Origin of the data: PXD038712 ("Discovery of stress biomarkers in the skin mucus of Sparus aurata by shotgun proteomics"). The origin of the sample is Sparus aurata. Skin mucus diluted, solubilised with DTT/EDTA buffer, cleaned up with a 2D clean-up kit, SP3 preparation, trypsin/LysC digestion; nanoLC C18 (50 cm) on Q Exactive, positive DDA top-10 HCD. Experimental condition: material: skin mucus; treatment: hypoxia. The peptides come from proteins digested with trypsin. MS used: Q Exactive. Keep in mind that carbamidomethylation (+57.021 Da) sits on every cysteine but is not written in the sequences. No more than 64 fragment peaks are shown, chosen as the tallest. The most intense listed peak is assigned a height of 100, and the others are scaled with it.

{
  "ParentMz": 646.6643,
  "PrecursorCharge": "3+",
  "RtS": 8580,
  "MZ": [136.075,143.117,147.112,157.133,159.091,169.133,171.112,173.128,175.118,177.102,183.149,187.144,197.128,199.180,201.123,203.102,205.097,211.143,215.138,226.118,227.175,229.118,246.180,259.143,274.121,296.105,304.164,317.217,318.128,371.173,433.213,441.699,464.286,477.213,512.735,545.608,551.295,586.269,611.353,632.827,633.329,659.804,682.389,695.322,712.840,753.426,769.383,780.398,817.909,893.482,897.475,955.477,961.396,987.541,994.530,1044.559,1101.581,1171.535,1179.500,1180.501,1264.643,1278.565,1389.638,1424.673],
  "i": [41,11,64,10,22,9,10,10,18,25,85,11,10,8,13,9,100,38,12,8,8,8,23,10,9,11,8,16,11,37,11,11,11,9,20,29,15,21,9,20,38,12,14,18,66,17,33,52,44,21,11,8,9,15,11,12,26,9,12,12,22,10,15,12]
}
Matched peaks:
- 136.075: immonium Y
- 143.117: internal AV-CO
- 147.112: y_1
- 169.133: internal VP-CO
- 171.112: internal AV
- 177.102: a_2
- 183.149: internal PL-CO
- 197.128: internal VP
- 205.097: b_2
- 211.143: internal PL
- 246.180: y_2
- 274.121: internal LC
- 304.164: b_3
- 317.217: y_3
- 371.173: internal PLC
- 464.286: y_4
- 545.608: y_15^3
- 551.295: y_11^2
- 611.353: y_5
- 632.827: y_12^2
- 682.389: y_6
- 712.840: y_13^2
- 753.426: y_7
- 769.383: y_14^2
- 817.909: y_15^2
- 987.541: y_9
- 1044.559: y_10
- 1101.581: y_11
- 1264.643: y_12
- 1424.673: y_13
What it could be:
1. FGVPLCYGGPHAAFFAVK (confident)
Elemental formula: C94H132N22O21S | Monoisotopic mass: 1936.9658 Da | Precursor error: +2.7 ppm | Explained intensity: 64% | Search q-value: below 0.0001 | Source protein: Glycine cleavage system P protein (GLDC, A0A671UIU6)